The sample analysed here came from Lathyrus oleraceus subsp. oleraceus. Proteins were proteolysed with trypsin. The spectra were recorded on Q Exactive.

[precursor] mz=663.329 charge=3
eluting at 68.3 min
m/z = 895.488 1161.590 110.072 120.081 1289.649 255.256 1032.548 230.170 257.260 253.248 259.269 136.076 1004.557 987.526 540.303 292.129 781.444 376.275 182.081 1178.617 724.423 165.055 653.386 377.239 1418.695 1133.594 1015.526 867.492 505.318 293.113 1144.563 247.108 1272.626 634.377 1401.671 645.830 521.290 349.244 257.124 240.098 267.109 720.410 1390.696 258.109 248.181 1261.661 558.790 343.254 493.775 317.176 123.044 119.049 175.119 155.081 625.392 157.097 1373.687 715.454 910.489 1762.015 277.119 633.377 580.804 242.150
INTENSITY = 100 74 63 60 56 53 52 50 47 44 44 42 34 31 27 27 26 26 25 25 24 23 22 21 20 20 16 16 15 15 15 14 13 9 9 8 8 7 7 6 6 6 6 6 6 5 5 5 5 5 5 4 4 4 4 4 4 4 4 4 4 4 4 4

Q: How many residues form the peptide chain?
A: Residue count: 14.

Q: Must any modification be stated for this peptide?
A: Yes. What should be reported: a TMT 6/10/11-plex tag on the N-terminus.

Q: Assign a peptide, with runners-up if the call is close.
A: (+229.16)-FYLAGNHEQEFLQY
Assignment confidence: 0.99

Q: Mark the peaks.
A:
110.072	immonium H
120.081	immonium F
136.076	immonium Y
182.081	y1
230.170	intact tag
240.098	internal EQ-H2O
242.150	internal LQ
258.109	internal EQ
267.109	internal HE
277.119	internal EF
292.129	y2-H2O
293.113	y2-NH3
349.244	a1
377.239	b1
540.303	b2
625.392	a3
653.386	b3
724.423	b4
781.444	b5
867.492	a6
895.488	b6
1004.557	a7
1015.526	b7-NH3
1032.548	b7
1133.594	a8
1144.563	b8-NH3
1161.590	b8
1261.661	a9
1272.626	b9-NH3
1289.649	b9
1390.696	a10
1401.671	b10-NH3
1418.695	b10

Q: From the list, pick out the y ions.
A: y1.

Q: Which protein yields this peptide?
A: Legumin A (LEGA, P02857, Pisum sativum), residues 181 to 194 (shared; other genes: 2).

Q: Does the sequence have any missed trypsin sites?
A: Zero.

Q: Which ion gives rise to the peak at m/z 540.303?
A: You are looking at b2 at m/z 540.303, which corresponds to the first 2 residues (FY), charge 1+.